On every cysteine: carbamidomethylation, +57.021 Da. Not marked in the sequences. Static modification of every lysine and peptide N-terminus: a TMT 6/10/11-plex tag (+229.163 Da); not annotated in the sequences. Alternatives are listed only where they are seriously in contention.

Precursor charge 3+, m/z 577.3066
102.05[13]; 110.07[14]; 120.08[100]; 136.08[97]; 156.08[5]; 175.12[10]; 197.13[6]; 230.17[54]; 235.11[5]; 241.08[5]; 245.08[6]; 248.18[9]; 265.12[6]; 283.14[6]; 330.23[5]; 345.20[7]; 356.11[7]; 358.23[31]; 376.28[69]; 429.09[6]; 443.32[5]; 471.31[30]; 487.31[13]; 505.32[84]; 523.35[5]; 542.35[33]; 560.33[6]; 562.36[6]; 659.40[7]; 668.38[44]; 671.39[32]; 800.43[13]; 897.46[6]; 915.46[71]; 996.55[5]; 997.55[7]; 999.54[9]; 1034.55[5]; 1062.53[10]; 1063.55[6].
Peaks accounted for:
120.08,immonium F
136.08,immonium Y
505.32,y2
915.46,b6
376.28,y1
230.17,whole tag
668.38,y3
542.35,b3
671.39,b4
358.23,b1
471.31,b2
800.43,b5
102.05,immonium E
487.31,y2-H2O
1062.53,b7
245.08,internal-ED
443.32,a2
330.23,a1
ID: QIAEEDFYEK (prob. 0.99)
Modifications: only the fixed ones
Precursor error: +0.2 ppm
Matched intensity: 83%
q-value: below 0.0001
Precursor neutral mass: 1728.898 Da
Stretches of unproven order: none

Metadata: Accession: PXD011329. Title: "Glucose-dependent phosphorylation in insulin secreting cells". The sample was sourced from Rattus norvegicus. Sample details: strain: INS-1E; material: cell lysate; medium: Krebs-Ringer bicarbonate HEPES buffer; multiplexed conditions: high glucose 16.7 mM and low glucose 2.5 mM at 5, 30 and 60 min. The digestion used trypsin. These spectra were measured on LTQ Orbitrap Elite.